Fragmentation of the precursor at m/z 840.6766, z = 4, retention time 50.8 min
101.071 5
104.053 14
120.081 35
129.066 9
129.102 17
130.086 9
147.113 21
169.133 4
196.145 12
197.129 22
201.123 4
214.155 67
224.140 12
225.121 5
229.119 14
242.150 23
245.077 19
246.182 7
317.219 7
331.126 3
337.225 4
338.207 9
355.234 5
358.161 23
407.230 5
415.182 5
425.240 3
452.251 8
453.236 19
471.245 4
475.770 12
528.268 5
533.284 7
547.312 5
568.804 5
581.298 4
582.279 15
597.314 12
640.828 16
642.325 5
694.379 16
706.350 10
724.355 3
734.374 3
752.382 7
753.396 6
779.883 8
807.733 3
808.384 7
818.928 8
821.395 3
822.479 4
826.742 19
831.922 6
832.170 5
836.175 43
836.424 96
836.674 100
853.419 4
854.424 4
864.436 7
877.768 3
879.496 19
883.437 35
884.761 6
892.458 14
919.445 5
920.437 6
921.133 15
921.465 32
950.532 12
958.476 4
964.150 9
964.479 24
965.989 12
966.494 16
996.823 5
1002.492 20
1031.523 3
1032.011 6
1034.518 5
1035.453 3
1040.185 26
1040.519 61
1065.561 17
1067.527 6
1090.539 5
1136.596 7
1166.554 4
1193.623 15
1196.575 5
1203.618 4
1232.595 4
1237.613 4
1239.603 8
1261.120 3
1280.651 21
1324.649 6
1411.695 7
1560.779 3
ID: QILDELGIGGERLEMFFMSGADAGKFTEAVK, almost certain, 99%
PTMs: none
Formula: C149H235N37O47S2
Monoisotopic mass: 3358.6577 Da
Precursor mass error: +5.8 ppm
Explained intensity: 88%
Protein match: F420-non-reducing hydrogenase vhu iron-sulfur subunit D (vhuD, Q6LWL3)
Location: 88-118
Species: Methanococcus maripaludis
Measured neutral mass: 3358.677 Da
Marked peaks: [(147.113, "y(1)"), (246.182, "y(2)"), (317.219, "y(3)"), (547.312, "y(5)"), (694.379, "y(6)"), (822.479, "y(7)"), (879.496, "y(8)"), (950.532, "y(9)"), (475.770, "y(9)++"), (1065.561, "y(10)"), (533.284, "y(10)++"), (1136.596, "y(11)"), (568.804, "y(11)++"), (1193.623, "y(12)"), (597.314, "y(12)++"), (1280.651, "y(13)"), (640.828, "y(13)++"), (1411.695, "y(14)"), (706.350, "y(14)++"), (779.883, "y(15)++"), (853.419, "y(16)++"), (807.733, "y(22)+++"), (1239.603, "y(23)++"), (826.742, "y(23)+++"), (864.436, "y(24)+++"), (1324.649, "y(25)++"), (883.437, "y(25)+++"), (921.133, "y(26)+++"), (964.150, "y(27)+++"), (1002.492, "y(28)+++"), (1040.185, "y(29)+++"), (242.150, "b(2)"), (355.234, "b(3)"), (1040.519, "b(18)++"), (129.102, "y(1)-H2O"), (130.086, "y(1)-NH3"), (224.140, "b(2)-H2O"), (225.121, "b(2)-NH3"), (337.225, "b(3)-H2O"), (338.207, "b(3)-NH3"), (452.251, "b(4)-H2O"), (453.236, "b(4)-NH3"), (581.298, "b(5)-H2O"), (582.279, "b(5)-NH3"), (752.382, "b(7)-NH3"), (753.396, "b(14)-H2O++"), (818.928, "b(15)-H2O++"), (892.458, "b(16)-H2O++"), (965.989, "b(17)-H2O++"), (966.494, "b(17)-NH3++"), (1031.523, "b(18)-H2O++"), (1032.011, "b(18)-NH3++"), (1196.575, "b(22)-H2O++"), (1232.595, "b(23)-NH3++"), (101.071, "a(1)"), (214.155, "a(2)"), (836.175, "precursor-H2O++++"), (836.424, "precursor-NH3++++"), (129.066, "GA internal"), (201.123, "LD-CO internal"), (229.119, "LD internal"), (245.077, "DE internal"), (331.126, "SGAD internal"), (358.161, "LDE internal"), (415.182, "DELG internal"), (471.245, "ILDE internal"), (104.053, "imm. M"), (120.081, "imm. F"), (836.674, "precursor-NH3++++ 13C"), (921.465, "y(26)+++ 13C"), (964.479, "y(27)+++ 13C")]

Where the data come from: The study covers Nitratidesulfovibrio vulgaris str. Hildenborough and Methanococcus maripaludis S2. Digestion was done with trypsin. Mass spectrometer: Orbitrap Exploris 480. Fragmentation method: HCD.